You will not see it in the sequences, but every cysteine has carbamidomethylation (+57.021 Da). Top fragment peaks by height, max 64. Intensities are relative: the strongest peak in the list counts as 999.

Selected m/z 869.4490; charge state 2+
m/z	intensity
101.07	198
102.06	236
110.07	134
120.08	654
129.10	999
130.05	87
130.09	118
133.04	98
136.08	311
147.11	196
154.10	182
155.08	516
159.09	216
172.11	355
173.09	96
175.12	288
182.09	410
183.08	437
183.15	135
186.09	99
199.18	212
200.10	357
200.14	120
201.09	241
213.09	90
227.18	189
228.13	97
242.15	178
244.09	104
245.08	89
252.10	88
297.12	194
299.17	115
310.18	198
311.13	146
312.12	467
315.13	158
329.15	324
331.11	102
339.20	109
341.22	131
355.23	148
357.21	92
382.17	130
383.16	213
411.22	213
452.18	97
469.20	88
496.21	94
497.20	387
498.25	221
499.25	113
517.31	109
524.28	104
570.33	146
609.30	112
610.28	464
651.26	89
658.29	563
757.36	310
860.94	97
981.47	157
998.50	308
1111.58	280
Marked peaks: 147.11 [y1 +K], 310.18 [y2 +Y], 411.22 [y3 +T], 498.25 [y4 +S], 658.29 [y5 +C], 757.36 [y6 +V], 998.50 [y8 +QL], 1111.58 [y9 +L], 200.10 [b2 +QA], 329.15 [b3 +E], 129.10 [y1-18], 130.09 [y1-17], 981.47 [y8-17], 182.09 [b2-18], 183.08 [b2-17], 311.13 [b3-18], 312.12 [b3-17], 382.17 [b4-18], 383.16 [b4-17], 496.21 [b5-18], 497.20 [b5-17], 609.30 [b6-18], 610.28 [b6-17], 101.07 [a1], 172.11 [a2], 860.94 [precursor-17^2+], 173.09 [internal AE-28], 186.09 [internal AN], 199.18 [internal LL-28], 200.14 [internal NL-28], 201.09 [internal AE], 227.18 [internal LL], 228.13 [internal NL], 242.15 [internal LQ], 297.12 [internal EAN-18], 299.17 [internal ANL], 315.13 [internal EAN], 341.22 [internal NLL], 355.23 [internal LLQ], 102.06 [imm E], 133.04 [imm C(cam)], 136.08 [imm Y]
Interpretation: QAEANLLQLVCSTYK, 99%
Formula: C75H124N20O25S | Theoretical neutral mass: 1736.8767 Da | Error: +3.9 ppm | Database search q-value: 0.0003 | Neutral mass: 1736.883 Da | Residues whose order the peaks leave open: Q1-A2, A4-L6, Q8-L9

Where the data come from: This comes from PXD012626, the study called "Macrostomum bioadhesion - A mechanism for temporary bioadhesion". The sample was prepared from Macrostomum lignano. Recorded for this sample: strain: DV1. Cleaved with trypsin. The measurements used Q Exactive as the mass spectrometer and HCD for fragmentation.